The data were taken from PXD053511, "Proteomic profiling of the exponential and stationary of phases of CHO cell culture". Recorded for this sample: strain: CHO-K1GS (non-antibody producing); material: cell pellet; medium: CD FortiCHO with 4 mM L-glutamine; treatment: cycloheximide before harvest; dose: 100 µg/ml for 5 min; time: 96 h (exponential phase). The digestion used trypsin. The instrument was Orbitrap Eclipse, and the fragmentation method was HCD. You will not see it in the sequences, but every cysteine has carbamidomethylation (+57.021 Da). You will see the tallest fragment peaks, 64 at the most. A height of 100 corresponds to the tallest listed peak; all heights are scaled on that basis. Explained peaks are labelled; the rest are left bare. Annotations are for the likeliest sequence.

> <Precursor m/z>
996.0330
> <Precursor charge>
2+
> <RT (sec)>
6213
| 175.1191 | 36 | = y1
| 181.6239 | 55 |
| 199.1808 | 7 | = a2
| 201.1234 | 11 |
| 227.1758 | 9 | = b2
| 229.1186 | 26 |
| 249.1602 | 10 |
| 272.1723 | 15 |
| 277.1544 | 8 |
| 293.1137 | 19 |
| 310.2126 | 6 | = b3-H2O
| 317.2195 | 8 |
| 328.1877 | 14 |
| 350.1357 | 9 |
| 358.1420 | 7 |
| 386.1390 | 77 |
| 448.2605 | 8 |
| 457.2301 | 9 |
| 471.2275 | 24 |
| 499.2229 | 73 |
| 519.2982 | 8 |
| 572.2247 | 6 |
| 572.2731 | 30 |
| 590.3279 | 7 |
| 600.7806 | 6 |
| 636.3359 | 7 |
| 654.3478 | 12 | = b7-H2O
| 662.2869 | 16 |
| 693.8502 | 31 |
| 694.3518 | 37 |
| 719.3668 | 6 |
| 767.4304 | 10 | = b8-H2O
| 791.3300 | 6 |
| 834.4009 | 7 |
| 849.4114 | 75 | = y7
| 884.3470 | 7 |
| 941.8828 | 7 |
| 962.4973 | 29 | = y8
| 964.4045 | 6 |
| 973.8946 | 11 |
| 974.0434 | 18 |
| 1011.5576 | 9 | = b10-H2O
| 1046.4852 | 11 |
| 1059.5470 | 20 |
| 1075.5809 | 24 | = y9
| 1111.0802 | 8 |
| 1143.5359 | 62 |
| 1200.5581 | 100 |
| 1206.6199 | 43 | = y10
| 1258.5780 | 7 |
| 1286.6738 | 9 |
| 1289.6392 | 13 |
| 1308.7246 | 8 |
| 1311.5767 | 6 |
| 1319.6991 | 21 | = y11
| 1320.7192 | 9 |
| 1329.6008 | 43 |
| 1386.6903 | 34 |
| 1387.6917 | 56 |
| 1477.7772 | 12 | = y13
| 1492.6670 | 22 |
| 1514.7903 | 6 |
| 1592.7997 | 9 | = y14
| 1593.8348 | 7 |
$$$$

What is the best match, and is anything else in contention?
LLTADGTIMLLPGDELYR
Certainty: 99%
Not ruled out: none close

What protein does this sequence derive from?
Acyl-coenzyme A diphosphatase NUDT19 (Nudt19, A0A9J7JZE3), residues 314 to 331.

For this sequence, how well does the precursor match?
+3.5 ppm, based on a calculated m/z of 996.0295.